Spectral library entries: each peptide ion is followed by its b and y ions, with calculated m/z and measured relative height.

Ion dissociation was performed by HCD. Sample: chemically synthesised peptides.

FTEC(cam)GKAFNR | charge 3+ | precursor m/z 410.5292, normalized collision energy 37
1. m/z = 175.119, I = 260, assignment = y1
2. m/z = 249.123, I = 20, assignment = b2
3. m/z = 289.162, I = 120, assignment = y2
4. m/z = 318.185, I = 50, assignment = y5++
5. m/z = 346.696, I = 50, assignment = y6++
6. m/z = 426.711, I = 270, assignment = y7++
7. m/z = 436.230, I = 390, assignment = y3
8. m/z = 491.232, I = 40, assignment = y8++
9. m/z = 507.267, I = 999, assignment = y4
10. m/z = 528.234, I = 50, assignment = b9++
11. m/z = 635.362, I = 220, assignment = y5
12. m/z = 692.384, I = 759, assignment = y6
13. m/z = 852.414, I = 509, assignment = y7
14. m/z = 981.457, I = 20, assignment = y8

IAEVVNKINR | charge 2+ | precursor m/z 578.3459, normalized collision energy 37
1. m/z = 175.119, I = 270, assignment = y1
2. m/z = 185.128, I = 549, assignment = b2
3. m/z = 289.162, I = 110, assignment = y2
4. m/z = 314.171, I = 400, assignment = b3
5. m/z = 322.696, I = 40, assignment = y5++
6. m/z = 372.230, I = 100, assignment = y6++
7. m/z = 402.246, I = 230, assignment = y3
8. m/z = 413.239, I = 90, assignment = b4
9. m/z = 421.764, I = 100, assignment = y7++
10. m/z = 486.285, I = 90, assignment = y8++
11. m/z = 512.308, I = 20, assignment = b5
12. m/z = 521.804, I = 230, assignment = y9++
13. m/z = 530.341, I = 230, assignment = y4
14. m/z = 644.384, I = 759, assignment = y5
15. m/z = 743.452, I = 999, assignment = y6
16. m/z = 754.446, I = 50, assignment = b7
17. m/z = 842.521, I = 480, assignment = y7
18. m/z = 971.563, I = 579, assignment = y8
19. m/z = 1042.600, I = 380, assignment = y9

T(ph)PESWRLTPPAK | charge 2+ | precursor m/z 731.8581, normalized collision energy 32
1. m/z = 147.113, I = 260, assignment = y1
2. m/z = 218.150, I = 30, assignment = y2
3. m/z = 315.203, I = 210, assignment = y3
4. m/z = 412.255, I = 999, assignment = y4
5. m/z = 513.303, I = 60, assignment = y5
6. m/z = 528.303, I = 120, assignment = y9++
7. m/z = 592.825, I = 140, assignment = y10++
8. m/z = 641.351, I = 989, assignment = y11++
9. m/z = 782.488, I = 20, assignment = y7
10. m/z = 968.568, I = 60, assignment = y8
11. m/z = 1051.461, I = 40, assignment = b8
12. m/z = 1055.600, I = 390, assignment = y9
13. m/z = 1184.642, I = 70, assignment = y10
14. m/z = 1281.695, I = 100, assignment = y11